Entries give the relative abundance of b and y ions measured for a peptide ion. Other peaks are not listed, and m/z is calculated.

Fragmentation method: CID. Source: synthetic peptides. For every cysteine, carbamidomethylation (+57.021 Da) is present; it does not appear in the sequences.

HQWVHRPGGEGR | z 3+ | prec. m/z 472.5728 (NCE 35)
575.797: 100 (y10++);
639.826: 67 (y11++);
592.789: 18 (b10++);
433.223: 16 (y8++);
482.757: 14 (y9++);
266.125: 13 (b2);
232.140: 12 (y2);
572.279: 11 (y6);
452.204: 9 (b3);
422.720: 7 (b6++);
364.694: 5 (y7++);
551.273: 3 (b4);
621.300: 1 (b11++);
688.331: 1 (b5);
286.643: 1 (y6++);
175.119: 1 (y1);
418.204: 1 (y4);
499.757: 1 (b8++);
344.669: 1 (b5++);
226.606: 1 (b3++);
844.432: 1 (b6);
728.380: 1 (y7);
276.140: 1 (b4++);
238.117: 1 (y5++);
361.183: 1 (y3);
181.095: 1 (y3++);
471.246: 1 (b7++);
964.507: 1 (y9);
865.439: 1 (y8)

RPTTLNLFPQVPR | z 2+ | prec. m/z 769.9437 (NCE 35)
943.536: 100 (b8);
1382.779: 76 (y12);
1267.716: 53 (b11);
596.352: 44 (y5);
743.420: 37 (y6);
1168.647: 24 (b10);
970.547: 22 (y8);
796.468: 21 (b7);
856.504: 19 (y7);
272.172: 17 (y2);
683.383: 16 (b6);
1083.631: 14 (y9);
1285.726: 14 (y11);
1184.679: 12 (y10);
1364.769: 10 (b12);
371.240: 8 (y3);
691.893: 8 (y12++);
569.341: 7 (b5);
634.362: 6 (b11++);
472.272: 5 (b8++);
254.161: 5 (b2);
398.737: 4 (b7++);
584.827: 4 (b10++);
520.798: 3 (b9++);
682.888: 3 (b12++);
456.257: 3 (b4);
1040.589: 2 (b9);
355.209: 2 (b3);
499.299: 2 (y4);
428.756: 2 (y7++);
643.367: 2 (y11++);
372.214: 2 (y6++);
542.319: 1 (y9++);
342.195: 1 (b6++)

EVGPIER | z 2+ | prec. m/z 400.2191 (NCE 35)
304.162: 100 (y2);
286.140: 63 (b3);
286.164: 63 (y5++);
571.320: 35 (y5);
175.119: 30 (y1);
257.653: 25 (y4++);
514.298: 8 (y4);
417.246: 8 (y3);
229.118: 7 (b2);
335.698: 1 (y6++);
625.319: 1 (b6);
496.277: 1 (b5);
670.388: 1 (y6)

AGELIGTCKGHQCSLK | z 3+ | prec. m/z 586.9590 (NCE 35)
638.300: 100 (y11++);
694.842: 70 (y12++);
751.384: 32 (y13++);
371.193: 13 (b4);
815.906: 10 (y14++);
609.790: 9 (y10++);
258.108: 8 (b3);
844.416: 8 (y15++);
484.277: 6 (b5);
806.882: 6 (b15++);
559.266: 5 (y9++);
829.398: 2 (y7);
635.318: 2 (y5);
479.250: 2 (y8++);
562.779: 2 (b11++);
541.298: 2 (b6);
507.260: 2 (y4);
750.340: 1 (b14++);
772.377: 1 (y6);
415.203: 1 (y7++);
626.809: 1 (b12++);
386.692: 1 (y6++);
802.376: 1 (b8);
930.471: 1 (b9);
642.346: 1 (b7);
347.229: 1 (y3);
957.493: 1 (y8);
494.250: 1 (b10++);
706.824: 1 (b13++);
465.739: 1 (b9++);
254.133: 1 (y4++);
260.197: 1 (y2);
987.493: 1 (b10);
318.163: 1 (y5++);
1124.552: 1 (b11);
1275.593: 1 (y11);
1117.524: 1 (y9)

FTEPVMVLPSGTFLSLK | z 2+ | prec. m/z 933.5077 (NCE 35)
949.535: 100 (y9);
1062.619: 66 (y10);
917.480: 34 (b8);
744.928: 30 (y14++);
804.396: 26 (b7);
1161.688: 25 (y11);
1488.849: 18 (y14);
1292.728: 16 (y12);
705.328: 9 (b6);
574.287: 4 (b5);
765.451: 4 (y7);
1391.797: 4 (y13);
852.483: 4 (y8);
378.166: 3 (b3);
708.429: 3 (y6);
1158.586: 2 (b11);
1101.565: 2 (b10);
607.381: 2 (y5);
475.219: 2 (b4);
475.271: 2 (y9++);
347.229: 2 (y3);
460.313: 1 (y4);
1519.786: 1 (b14);
1014.533: 1 (b9);
581.348: 1 (y11++);
1719.903: 1 (b16);
1606.819: 1 (b15);
1406.702: 1 (b13);
1259.634: 1 (b12);
1718.940: 1 (y16);
1617.892: 1 (y15);
696.402: 1 (y13++);
260.197: 1 (y2)

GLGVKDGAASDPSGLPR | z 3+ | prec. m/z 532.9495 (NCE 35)
313.685: 100 (y6++);
314.177: 100 (b7++);
486.243: 69 (b11++);
626.362: 61 (y6);
971.479: 34 (b11);
627.346: 20 (b7);
371.198: 13 (y7++);
713.868: 10 (y15++);
442.277: 10 (y4);
769.420: 9 (b9);
414.714: 8 (y8++);
272.172: 8 (y2);
385.214: 7 (b9++);
385.256: 7 (y3);
856.452: 6 (b10);
741.389: 6 (y7);
663.338: 6 (b15++);
428.730: 5 (b10++);
327.203: 5 (b4);
635.823: 4 (y13++);
698.383: 4 (b8);
529.309: 4 (y5);
770.410: 3 (y16++);
450.233: 3 (y9++);
828.421: 3 (y8);
578.286: 3 (b13++);
606.796: 2 (b14++);
171.113: 2 (b2);
514.262: 1 (y11++);
685.357: 1 (y14++);
228.134: 1 (b3);
228.152: 1 (b5++);
455.298: 1 (b5);
175.119: 1 (y1);
570.325: 1 (b6);
571.775: 1 (y12++);
349.695: 1 (b8++);
711.865: 1 (b16++);
265.158: 1 (y5++);
899.458: 1 (y9);
1027.517: 1 (y11);
193.132: 1 (y3++);
221.642: 1 (y4++);
1212.585: 1 (b14)

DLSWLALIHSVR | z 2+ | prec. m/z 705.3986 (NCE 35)
795.484: 100 (y7);
498.278: 64 (y4);
908.568: 56 (y8);
611.362: 53 (y5);
724.446: 50 (y6);
591.343: 39 (y10++);
647.885: 22 (y11++);
361.219: 21 (y3);
1049.578: 18 (b9);
547.827: 18 (y9++);
799.435: 17 (b7);
686.351: 12 (b6);
615.314: 11 (b5);
1094.647: 10 (y9);
912.519: 9 (b8);
1181.679: 8 (y10);
274.187: 7 (y2);
502.230: 6 (b4);
454.787: 5 (y8++);
1136.610: 5 (b10);
316.150: 4 (b3);
1235.678: 3 (b11);
229.118: 3 (b2);
398.245: 2 (y7++);
362.727: 2 (y6++);
525.293: 1 (b9++);
1294.763: 1 (y11)

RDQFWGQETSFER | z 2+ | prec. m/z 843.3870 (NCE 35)
639.310: 100 (y5);
1047.464: 96 (b8);
1414.639: 72 (y11);
1511.655: 70 (b12);
733.342: 53 (b5);
918.422: 45 (b7);
1139.512: 41 (y9);
272.135: 34 (b2);
953.432: 34 (y8);
1529.666: 32 (y12);
768.352: 26 (y6);
790.363: 25 (b6);
1235.544: 25 (b10);
547.262: 23 (b4);
1382.612: 23 (b11);
1148.512: 22 (b9);
1286.580: 22 (y10);
538.262: 13 (y4);
400.194: 11 (b3);
304.162: 10 (y2);
574.760: 10 (b9++);
896.411: 10 (y7);
451.230: 9 (y3);
765.336: 7 (y12++);
756.331: 6 (b12++);
384.680: 6 (y6++);
570.259: 5 (y9++);
524.236: 4 (b8++);
459.714: 3 (b7++);
618.276: 3 (b10++);
643.794: 2 (y10++)

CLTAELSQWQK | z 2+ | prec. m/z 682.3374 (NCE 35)
1090.553: 100 (y9);
789.425: 61 (y6);
918.468: 52 (y7);
989.505: 47 (y8);
676.341: 46 (y5);
461.251: 42 (y3);
589.309: 30 (y4);
274.122: 25 (b2);
1217.562: 24 (b10);
375.170: 22 (b3);
575.249: 22 (b5);
903.424: 19 (b8);
775.365: 14 (b7);
1089.503: 12 (b9);
275.171: 10 (y2);
688.333: 7 (b6);
446.207: 6 (b4);
545.780: 5 (y9++);
495.256: 1 (y8++);
1203.637: 1 (y10);
338.674: 1 (y5++);
395.216: 1 (y6++)

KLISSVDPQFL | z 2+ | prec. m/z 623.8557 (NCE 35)
743.430: 100 (b7);
968.541: 96 (b9);
558.308: 84 (b10++);
504.282: 78 (y4);
279.170: 33 (y2);
892.441: 26 (y8);
355.270: 16 (b3);
628.403: 13 (b6);
484.774: 9 (b9++);
805.409: 8 (y7);
1115.609: 7 (b10);
442.302: 7 (b4);
840.483: 6 (b8);
529.334: 5 (b5);
407.229: 5 (y3);
1005.525: 5 (y9);
718.377: 3 (y6);
242.186: 2 (b2);
372.219: 1 (b7++);
1118.609: 1 (y10);
420.745: 1 (b8++);
265.171: 1 (b5++)